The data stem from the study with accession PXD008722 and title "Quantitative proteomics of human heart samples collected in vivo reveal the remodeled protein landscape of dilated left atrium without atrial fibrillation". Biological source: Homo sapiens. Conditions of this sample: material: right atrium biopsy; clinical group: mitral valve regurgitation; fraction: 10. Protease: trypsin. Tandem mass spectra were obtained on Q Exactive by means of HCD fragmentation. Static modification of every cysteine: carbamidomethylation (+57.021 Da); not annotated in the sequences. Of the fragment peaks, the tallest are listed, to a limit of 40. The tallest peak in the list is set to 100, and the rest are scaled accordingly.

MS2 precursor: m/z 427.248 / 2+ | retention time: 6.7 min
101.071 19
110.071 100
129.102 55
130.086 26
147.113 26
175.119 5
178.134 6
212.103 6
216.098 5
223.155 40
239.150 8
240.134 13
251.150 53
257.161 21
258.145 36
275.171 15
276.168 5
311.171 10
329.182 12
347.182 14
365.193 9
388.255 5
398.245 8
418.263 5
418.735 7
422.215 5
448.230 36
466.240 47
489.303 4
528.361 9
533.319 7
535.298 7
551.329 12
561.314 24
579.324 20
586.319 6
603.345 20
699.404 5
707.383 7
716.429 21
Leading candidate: HLNTIQK (prob. 99%)
Mods: none; Theoretical neutral mass: 852.4818 Da; Share of listed intensity explained: 89%; From protein: Serine/threonine-protein kinase TAO1 (TAOK1, Q7L7X3); Observed mass: 852.481 Da; Residues whose order the peaks leave open: none
Fragment assignments: y1+ (147.113), y2+ (275.171), y3+ (388.255), y4+ (489.303), y5+ (603.345), y6+ (716.429), b2+ (251.150), b3+ (365.193), b4+ (466.240), b5+ (579.324), b6+ (707.383), y1-H2O+ (129.102), y1-NH3+ (130.086), y2-H2O+ (257.161), y2-NH3+ (258.145), y5-NH3+ (586.319), y6-NH3+ (699.404), b3-H2O+ (347.182), b4-H2O+ (448.230), b5-H2O+ (561.314), a2+ (223.155), a5+ (551.329), parent-NH3++ (418.735), int NT (216.098), int LNT-H2O (311.171), int LNT (329.182), immonium Q (101.071), immonium H (110.071)